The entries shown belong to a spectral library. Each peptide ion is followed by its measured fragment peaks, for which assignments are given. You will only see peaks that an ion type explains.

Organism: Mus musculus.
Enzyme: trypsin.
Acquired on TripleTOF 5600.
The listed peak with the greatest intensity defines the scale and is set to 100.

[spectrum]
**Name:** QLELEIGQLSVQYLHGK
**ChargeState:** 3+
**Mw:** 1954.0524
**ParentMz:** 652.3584
110.072   43 "immonium H"
129.102   25 "y1-H2O"
195.088   22 "internal HG"
204.130   22 "y2"
215.136   50 "internal LE-CO"
224.140   24 "b2-H2O"
225.123   46 "b2-NH3"
242.152   32 "b2"
243.131   41 "internal LE"
315.163   22 "internal SVQ"
341.193   100 "y3"
353.181   40 "b3-H2O"
354.168   35 "b3-NH3"
414.214   21 "y7-NH3++"
454.270   30 "y4"
466.270   19 "b4-H2O"
467.253   24 "b4-NH3"
595.311   49 "b5-H2O"
613.327   18 "b5"
617.332   24 "y5"
708.396   23 "b6-H2O"
745.391   22 "y6"
844.461   16 "y7"
931.490   25 "y8"
ID confidence: 99%